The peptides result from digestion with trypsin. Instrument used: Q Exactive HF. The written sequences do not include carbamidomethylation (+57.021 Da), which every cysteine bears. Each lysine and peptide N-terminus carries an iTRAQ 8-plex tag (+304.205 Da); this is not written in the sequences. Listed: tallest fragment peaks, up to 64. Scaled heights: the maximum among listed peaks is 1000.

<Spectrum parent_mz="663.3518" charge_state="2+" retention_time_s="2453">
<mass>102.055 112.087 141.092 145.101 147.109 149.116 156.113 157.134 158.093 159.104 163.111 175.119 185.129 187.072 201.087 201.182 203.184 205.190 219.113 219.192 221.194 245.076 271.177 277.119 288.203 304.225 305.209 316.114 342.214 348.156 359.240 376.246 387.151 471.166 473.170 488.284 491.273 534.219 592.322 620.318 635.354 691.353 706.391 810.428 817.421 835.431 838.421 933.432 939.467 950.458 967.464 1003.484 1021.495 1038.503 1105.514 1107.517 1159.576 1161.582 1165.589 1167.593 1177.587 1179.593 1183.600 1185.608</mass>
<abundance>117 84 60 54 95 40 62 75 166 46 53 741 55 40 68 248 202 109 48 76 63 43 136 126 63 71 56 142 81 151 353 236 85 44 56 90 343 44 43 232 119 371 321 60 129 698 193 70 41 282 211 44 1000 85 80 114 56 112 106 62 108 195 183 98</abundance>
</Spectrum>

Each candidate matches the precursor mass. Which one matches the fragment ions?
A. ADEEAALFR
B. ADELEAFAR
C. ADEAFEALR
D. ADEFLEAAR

Select C (ADEAFEALR).

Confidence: 99%
Interpreted peaks:
175.119  y1 +R
288.203  y2 +L
359.240  y3 +A
488.284  y4 +E
635.354  y5 +F
706.391  y6 +A
835.431  y7 +E
950.458  y8 +D
376.246  b1 +A
491.273  b2 +D
620.318  b3 +E
691.353  b4 +A
838.421  b5 +F
967.464  b6 +E
1038.503  b7 +A
158.093  y1-NH3
271.177  y2-NH3
342.214  y3-NH3
817.421  y7-H2O
933.432  y8-NH3
592.322  a3
810.428  a5
939.467  a6
157.134  int AL-CO
185.129  int AL
201.087  int EA
219.113  int AF
245.076  int DE
277.119  int FE
316.114  int DEA
348.156  int EAF
102.055  imm. E
112.087  imm. R-NH3